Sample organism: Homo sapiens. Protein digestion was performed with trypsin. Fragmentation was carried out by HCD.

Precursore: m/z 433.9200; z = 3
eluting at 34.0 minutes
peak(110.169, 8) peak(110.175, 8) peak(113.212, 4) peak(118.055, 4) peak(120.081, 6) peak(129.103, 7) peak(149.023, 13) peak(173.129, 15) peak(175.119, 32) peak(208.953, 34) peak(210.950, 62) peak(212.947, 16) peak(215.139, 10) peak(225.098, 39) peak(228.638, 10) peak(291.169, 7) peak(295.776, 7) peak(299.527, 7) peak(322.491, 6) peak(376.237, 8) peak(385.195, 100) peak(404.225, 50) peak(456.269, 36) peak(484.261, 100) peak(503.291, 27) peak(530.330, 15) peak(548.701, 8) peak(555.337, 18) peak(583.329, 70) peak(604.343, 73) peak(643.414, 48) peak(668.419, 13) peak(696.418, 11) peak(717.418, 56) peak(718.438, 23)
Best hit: RNNVVITVTQR 99%
Mods: none | Monoisotopic mass: 1298.7419 Da | From protein: CD109 antigen (CD109, Q6YHK3) | Residues whose order the peaks leave open: R1-N3, T9-Q10
Interpreted peaks:
peak(110.169, 8)(unassigned) peak(110.175, 8)(unassigned) peak(113.212, 4)(unassigned) peak(118.055, 4)(unassigned) peak(120.081, 6)(unassigned) peak(129.103, 7)(unassigned) peak(149.023, 13)(unassigned) peak(173.129, 15)(unassigned) peak(175.119, 32)(y1) peak(208.953, 34)(unassigned) peak(210.950, 62)(unassigned) peak(212.947, 16)(unassigned) peak(215.139, 10)(int(IT)) peak(225.098, 39)(unassigned) peak(228.638, 10)(unassigned) peak(291.169, 7)(unassigned) peak(295.776, 7)(unassigned) peak(299.527, 7)(unassigned) peak(322.491, 6)(unassigned) peak(376.237, 8)(unassigned) peak(385.195, 100)(b3) peak(404.225, 50)(y3) peak(456.269, 36)(a4) peak(484.261, 100)(b4) peak(503.291, 27)(y4) peak(530.330, 15)(unassigned) peak(548.701, 8)(unassigned) peak(555.337, 18)(a5) peak(583.329, 70)(b5) peak(604.343, 73)(y5) peak(643.414, 48)(unassigned) peak(668.419, 13)(a6) peak(696.418, 11)(b6) peak(717.418, 56)(y6) peak(718.438, 23)(unassigned)